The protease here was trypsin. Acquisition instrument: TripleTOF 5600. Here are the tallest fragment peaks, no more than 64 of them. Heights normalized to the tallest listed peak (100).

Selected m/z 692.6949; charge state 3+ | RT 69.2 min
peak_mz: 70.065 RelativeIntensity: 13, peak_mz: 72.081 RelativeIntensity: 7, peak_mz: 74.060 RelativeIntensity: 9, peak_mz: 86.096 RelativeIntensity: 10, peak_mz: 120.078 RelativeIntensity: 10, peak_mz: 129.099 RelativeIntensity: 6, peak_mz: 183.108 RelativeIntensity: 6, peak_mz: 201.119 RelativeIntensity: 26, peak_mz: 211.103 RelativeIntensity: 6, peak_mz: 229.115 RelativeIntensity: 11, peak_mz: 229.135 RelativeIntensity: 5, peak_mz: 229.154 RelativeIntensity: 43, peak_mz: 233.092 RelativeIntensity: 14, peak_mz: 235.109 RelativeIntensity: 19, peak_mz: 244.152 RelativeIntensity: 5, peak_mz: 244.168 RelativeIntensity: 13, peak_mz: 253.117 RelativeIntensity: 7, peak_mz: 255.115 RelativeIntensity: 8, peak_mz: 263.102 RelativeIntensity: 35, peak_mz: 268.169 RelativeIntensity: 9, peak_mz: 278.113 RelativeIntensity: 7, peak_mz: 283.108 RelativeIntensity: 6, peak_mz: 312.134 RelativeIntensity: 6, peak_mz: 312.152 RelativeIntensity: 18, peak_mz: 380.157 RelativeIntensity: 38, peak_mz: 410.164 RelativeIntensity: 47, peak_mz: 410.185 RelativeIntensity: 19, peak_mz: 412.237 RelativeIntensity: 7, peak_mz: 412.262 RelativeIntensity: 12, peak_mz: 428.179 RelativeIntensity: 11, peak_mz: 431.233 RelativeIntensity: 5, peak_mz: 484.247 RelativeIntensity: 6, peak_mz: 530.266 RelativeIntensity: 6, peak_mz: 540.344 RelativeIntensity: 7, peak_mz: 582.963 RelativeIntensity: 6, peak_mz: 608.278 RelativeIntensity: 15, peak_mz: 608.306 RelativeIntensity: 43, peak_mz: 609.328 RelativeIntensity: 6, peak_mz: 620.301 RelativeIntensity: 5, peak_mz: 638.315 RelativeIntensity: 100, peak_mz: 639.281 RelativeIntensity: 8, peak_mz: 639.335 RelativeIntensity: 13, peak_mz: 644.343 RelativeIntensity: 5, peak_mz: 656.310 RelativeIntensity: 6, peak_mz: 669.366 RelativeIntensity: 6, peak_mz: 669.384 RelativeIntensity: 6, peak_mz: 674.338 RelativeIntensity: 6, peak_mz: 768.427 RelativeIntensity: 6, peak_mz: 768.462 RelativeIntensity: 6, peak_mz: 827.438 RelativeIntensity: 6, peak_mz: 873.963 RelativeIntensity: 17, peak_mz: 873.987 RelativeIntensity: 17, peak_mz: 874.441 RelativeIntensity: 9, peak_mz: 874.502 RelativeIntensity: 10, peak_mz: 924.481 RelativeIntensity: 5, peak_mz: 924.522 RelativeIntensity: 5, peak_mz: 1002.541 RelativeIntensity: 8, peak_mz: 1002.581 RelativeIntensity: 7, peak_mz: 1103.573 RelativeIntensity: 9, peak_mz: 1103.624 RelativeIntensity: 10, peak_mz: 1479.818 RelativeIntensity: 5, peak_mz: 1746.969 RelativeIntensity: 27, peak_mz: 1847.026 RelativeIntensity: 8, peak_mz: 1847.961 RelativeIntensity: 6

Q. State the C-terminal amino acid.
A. Lysine [K].

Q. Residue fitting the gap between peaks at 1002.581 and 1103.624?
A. Subtraction gives 101.043, which matches the residue mass of threonine (T) (101.048).

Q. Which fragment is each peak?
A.
  74.060 y1++
  244.168 y2
  412.262 y4
  540.344 y5
  669.384 y6
  768.462 y7
  1002.581 y9
  1103.624 y10
  1479.818 y13
  1746.969 y16
  873.987 y16++
  1847.961 y17
  924.481 y17++
  229.115 b2
  484.247 b5
  874.441 b8
  211.103 b2-H2O
  312.152 b3-H2O
  201.119 a2
  268.169 internal-PGL
  431.233 internal-PGLY
  644.343 internal-PGLYNV
  70.065 P immonium
  72.081 V immonium
  86.096 L/I immonium
  120.078 F immonium
  874.502 y16++ 13C

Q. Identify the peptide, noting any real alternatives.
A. {"EVTPGLYNVTSFVEKPAPK": "almost certain, 99%"}

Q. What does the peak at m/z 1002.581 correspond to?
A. m/z 1002.581 is due to y9, that is, the last 9 residues (SFVEKPAPK), charge 1+.

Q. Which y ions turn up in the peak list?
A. y1, y2, y4, y5, y6, y7, y9, y10, y13, y16 and y17.

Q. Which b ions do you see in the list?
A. b2, b5 and b8.

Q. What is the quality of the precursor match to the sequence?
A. Calculated m/z 692.7052 implies an error of -14.9 ppm.